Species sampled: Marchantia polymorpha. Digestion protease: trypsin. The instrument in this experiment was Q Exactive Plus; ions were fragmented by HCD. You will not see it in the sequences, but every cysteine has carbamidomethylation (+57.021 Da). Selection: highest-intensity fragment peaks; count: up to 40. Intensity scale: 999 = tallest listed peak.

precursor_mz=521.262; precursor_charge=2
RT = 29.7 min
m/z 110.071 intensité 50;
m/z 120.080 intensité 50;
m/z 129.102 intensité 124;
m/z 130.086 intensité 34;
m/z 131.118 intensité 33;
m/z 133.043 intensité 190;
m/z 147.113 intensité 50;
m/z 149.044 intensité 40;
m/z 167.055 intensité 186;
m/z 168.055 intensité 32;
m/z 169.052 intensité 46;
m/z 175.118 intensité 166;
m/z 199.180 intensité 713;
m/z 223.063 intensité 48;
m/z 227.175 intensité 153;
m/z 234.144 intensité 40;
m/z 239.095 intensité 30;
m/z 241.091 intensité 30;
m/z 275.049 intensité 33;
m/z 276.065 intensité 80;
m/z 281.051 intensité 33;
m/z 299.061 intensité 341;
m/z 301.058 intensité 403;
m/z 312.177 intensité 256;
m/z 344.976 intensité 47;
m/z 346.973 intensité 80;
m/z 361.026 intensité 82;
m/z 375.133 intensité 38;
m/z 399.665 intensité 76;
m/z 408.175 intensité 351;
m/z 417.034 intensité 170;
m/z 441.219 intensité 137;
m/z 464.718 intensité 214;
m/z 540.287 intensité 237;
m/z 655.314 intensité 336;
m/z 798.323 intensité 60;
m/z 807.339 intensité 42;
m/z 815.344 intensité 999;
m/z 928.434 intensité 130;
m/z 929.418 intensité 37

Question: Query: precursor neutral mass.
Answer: That works out to 1040.509 Da: (m/z − 1.00728) × 2.

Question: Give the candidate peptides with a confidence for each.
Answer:
  LLCDVEHR (99%)

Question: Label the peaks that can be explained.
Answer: 110.071 imm H; 133.043 imm C(cam); 175.118 y1; 199.180 a2; 227.175 b2; 276.065 int CD; 312.177 y2; 375.133 int CDV; 399.665 y6-NH3++; 408.175 y6++; 441.219 y3; 464.718 y7++; 540.287 y4; 655.314 y5; 798.323 y6-NH3; 815.344 y6; 928.434 y7